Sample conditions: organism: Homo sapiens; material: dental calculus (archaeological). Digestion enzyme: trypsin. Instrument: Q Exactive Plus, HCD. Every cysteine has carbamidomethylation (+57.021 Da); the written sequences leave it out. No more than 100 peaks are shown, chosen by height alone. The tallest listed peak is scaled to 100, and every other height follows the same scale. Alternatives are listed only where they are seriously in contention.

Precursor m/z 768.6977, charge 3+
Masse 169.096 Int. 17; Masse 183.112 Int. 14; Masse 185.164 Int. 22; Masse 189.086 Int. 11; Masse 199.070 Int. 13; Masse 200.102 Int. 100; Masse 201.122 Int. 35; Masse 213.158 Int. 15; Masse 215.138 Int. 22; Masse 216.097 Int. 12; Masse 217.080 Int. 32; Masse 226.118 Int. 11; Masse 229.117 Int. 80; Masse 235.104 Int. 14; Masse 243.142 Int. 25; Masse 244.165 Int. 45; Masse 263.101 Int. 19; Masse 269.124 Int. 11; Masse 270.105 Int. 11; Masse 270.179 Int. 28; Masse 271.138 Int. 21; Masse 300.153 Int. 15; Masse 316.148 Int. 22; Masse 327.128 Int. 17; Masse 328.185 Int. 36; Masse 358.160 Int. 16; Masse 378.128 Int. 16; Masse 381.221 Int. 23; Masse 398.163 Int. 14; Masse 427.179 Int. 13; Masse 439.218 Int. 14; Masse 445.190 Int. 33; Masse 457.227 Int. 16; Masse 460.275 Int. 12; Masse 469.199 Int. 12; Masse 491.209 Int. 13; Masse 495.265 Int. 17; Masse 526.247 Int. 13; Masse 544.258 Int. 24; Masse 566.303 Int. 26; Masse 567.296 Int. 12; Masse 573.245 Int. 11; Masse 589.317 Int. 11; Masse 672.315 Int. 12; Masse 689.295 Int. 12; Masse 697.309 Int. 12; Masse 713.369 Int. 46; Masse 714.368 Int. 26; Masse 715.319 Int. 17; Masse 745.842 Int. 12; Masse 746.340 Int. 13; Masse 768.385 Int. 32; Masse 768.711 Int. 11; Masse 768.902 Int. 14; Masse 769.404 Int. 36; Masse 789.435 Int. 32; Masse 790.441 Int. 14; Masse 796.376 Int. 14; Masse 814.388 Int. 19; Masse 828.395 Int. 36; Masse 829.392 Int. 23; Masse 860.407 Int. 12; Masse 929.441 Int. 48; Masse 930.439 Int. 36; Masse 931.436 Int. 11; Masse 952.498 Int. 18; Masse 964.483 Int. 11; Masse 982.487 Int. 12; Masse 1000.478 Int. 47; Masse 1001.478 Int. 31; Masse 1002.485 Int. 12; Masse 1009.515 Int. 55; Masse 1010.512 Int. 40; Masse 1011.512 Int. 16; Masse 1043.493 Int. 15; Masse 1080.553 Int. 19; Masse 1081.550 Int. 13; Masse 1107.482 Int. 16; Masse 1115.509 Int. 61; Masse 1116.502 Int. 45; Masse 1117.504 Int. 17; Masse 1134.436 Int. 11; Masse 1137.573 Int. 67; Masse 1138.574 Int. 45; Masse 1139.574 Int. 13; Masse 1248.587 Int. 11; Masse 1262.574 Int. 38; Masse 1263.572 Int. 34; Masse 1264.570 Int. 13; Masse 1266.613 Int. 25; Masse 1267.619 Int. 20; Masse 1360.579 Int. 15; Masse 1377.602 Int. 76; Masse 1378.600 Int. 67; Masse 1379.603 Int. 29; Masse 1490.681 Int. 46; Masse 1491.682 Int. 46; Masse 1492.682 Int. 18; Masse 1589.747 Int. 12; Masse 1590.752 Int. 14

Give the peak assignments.
m/z 200.102: b3
m/z 229.117: int EV
m/z 1377.602: y12
m/z 1378.600: y12 isotope
m/z 1115.509: y10
m/z 929.441: y8
m/z 1000.478: y9
m/z 1490.681: y13
m/z 1491.682: y13 isotope
m/z 713.369: y6
m/z 244.165: y2
m/z 1116.502: y10 isotope
m/z 1262.574: y11
m/z 828.395: y7
m/z 328.185: int VEV
m/z 930.439: y8 isotope
m/z 201.122: int EV-CO
m/z 1263.572: y11 isotope
m/z 445.190: int SEVE
m/z 217.080: int SE
m/z 1001.478: y9 isotope
m/z 1379.603: y12 2nd isotope
m/z 714.368: y6 isotope
m/z 566.303: y5
m/z 243.142: a4
m/z 381.221: y3
m/z 829.392: y7 isotope
m/z 185.164: int VI-CO
m/z 316.148: int SEV
m/z 271.138: b4
m/z 263.101: int DF
m/z 814.388: b9
m/z 1492.682: y13 2nd isotope
m/z 495.265: y4
m/z 1117.504: y10 2nd isotope
m/z 715.319: b8
m/z 358.160: int EVE
m/z 457.227: int EVEV
m/z 378.128: int DFD
m/z 1360.579: y12-NH3
m/z 213.158: int VI
m/z 1590.752: y14 isotope
m/z 235.104: int DF-CO
m/z 796.376: b9-H2O
m/z 1264.570: y11 2nd isotope
m/z 746.340: y13 2+ isotope
m/z 491.209: int IDFD
m/z 199.070: int SE-H2O
m/z 745.842: y13 2+
m/z 1589.747: y14
m/z 469.199: b6-H2O
m/z 697.309: b8-H2O
m/z 689.295: y12 2+
m/z 1002.485: y9 2nd isotope
m/z 216.097: int GAS
m/z 189.086: int SE-CO
m/z 931.436: y8 2nd isotope

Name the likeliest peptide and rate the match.
- AAGASEVEVIDFDATDFANHPK	99%

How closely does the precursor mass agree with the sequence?
Computed m/z 768.6975, giving +0.3 ppm error.

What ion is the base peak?
At m/z 200.102 the ion is b3, which denotes the first 3 residues (AAG), charge 1+.

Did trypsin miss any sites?
No missed cleavages.

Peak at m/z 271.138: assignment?
That's b4 at m/z 271.138, in other words the first 4 residues (AAGA), charge 1+.